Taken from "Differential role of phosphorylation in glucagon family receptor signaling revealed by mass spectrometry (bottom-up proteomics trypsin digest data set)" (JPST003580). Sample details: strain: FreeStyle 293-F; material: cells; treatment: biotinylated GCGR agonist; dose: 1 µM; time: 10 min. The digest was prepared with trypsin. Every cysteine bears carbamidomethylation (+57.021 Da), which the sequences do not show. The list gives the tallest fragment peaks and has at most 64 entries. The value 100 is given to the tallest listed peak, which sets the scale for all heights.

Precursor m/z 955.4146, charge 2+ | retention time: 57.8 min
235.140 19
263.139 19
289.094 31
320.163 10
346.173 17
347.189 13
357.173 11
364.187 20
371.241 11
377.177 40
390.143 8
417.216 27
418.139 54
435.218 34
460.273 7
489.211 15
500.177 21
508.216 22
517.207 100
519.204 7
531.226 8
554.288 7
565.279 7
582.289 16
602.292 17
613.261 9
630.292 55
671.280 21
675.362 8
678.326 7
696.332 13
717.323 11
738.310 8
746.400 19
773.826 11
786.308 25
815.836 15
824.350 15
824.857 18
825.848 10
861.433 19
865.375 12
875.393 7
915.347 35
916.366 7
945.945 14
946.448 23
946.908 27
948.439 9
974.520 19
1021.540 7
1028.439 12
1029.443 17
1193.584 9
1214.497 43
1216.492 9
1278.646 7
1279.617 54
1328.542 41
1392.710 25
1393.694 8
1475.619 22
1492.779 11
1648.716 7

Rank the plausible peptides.
#1 YVTAFNGELEDYMSDR (confidence 0.99)

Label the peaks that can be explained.
y10 (1214.497); y11 (1328.542); y3 (377.177); y7 (915.347); b4 (435.218); prec-NH3++ (946.908); b4-H2O (417.216); y6 (786.308); y4 (508.216); y12 (1475.619); y5 (671.280); b3 (364.187); a2 (235.140); b2 (263.139); y14++ 13C (824.857); b3-H2O (346.173); b5 (582.289); y14-NH3++ (815.836); y14++ (824.350); b6 (696.332); b8-NH3 (865.375); y8 (1028.439); y13++ (773.826); y12++ (738.310); b6-H2O (678.326)

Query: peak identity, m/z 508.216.
m/z: 508.216 | Ion: y4 | Description: the last 4 residues (MSDR), charge 1+